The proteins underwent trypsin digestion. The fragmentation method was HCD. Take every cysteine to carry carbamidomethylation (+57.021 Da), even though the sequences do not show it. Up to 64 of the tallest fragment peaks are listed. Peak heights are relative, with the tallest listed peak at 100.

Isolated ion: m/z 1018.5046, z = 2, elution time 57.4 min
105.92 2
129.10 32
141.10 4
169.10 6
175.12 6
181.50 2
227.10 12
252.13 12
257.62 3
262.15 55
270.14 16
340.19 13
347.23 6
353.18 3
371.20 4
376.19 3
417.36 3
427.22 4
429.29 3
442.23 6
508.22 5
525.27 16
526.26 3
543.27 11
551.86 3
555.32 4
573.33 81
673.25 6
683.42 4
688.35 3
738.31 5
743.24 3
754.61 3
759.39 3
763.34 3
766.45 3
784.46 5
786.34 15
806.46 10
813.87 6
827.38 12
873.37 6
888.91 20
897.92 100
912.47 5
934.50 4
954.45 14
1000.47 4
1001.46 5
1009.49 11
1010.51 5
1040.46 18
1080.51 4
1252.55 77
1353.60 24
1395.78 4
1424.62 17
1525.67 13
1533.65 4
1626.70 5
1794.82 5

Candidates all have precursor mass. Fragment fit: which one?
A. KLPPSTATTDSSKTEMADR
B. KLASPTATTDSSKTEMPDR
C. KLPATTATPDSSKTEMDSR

C. b and y ion matches: 4 for A, 4 for B and 17 for C.

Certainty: 99%
Fragment ions: 141.10 -> int PA-CO, 169.10 -> int PA, 175.12 -> y1, 252.13 -> int PAT-H2O, 262.15 -> y2, 270.14 -> int PAT, 442.23 -> int PATTA, 508.22 -> y4, 683.42 -> b7, 738.31 -> y6, 763.34 -> y14^2+, 766.45 -> b8-H2O, 784.46 -> b8, 813.87 -> y15^2+, 888.91 -> y17-H2O^2+, 897.92 -> y17^2+, 954.45 -> y18^2+, 1009.49 -> precursor-H2O^2+, 1040.46 -> y9, 1252.55 -> y11, 1353.60 -> y12, 1424.62 -> y13, 1525.67 -> y14, 1626.70 -> y15, 1794.82 -> y17